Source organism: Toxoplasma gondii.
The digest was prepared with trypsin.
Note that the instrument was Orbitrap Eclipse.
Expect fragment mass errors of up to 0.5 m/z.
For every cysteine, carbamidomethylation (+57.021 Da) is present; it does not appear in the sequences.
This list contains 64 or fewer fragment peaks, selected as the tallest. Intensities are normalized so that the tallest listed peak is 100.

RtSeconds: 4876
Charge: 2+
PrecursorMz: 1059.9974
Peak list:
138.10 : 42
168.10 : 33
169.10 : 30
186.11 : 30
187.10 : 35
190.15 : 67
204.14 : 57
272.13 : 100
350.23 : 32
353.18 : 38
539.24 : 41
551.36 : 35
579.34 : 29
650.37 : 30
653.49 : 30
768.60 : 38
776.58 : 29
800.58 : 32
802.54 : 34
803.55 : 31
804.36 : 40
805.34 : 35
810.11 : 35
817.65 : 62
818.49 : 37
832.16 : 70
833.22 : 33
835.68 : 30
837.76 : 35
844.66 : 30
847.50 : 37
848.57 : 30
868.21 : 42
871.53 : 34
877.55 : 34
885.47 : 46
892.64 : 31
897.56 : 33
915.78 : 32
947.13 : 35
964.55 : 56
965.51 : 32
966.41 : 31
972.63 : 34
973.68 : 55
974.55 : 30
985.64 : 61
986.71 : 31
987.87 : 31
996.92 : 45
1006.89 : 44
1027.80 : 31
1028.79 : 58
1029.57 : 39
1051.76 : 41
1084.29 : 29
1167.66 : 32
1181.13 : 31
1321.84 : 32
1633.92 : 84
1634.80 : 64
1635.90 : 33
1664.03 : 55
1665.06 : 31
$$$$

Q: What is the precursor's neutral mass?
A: First m/z − 1.00728, then × 2: 2117.980 Da.

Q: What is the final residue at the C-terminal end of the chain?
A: That is lysine (K).

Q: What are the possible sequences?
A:
- DVGLTPTDNEISNLVDCEK (99%)

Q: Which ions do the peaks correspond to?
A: 187.10 = a(2), 272.13 = b(3), 551.36 = y(4), 650.37 = y(5), 817.65 = y(14)^2, 868.21 = y(15)^2, 877.55 = y(7), 964.55 = y(8), 965.51 = y(8)+i, 1633.92 = y(14), 1634.80 = y(14)+i

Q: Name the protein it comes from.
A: Apical cap protein 1 (TGME49_311480, A0A125YRN8), residues 115 to 133.

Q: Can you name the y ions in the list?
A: y4, y5, y7, y8, y14 and y15.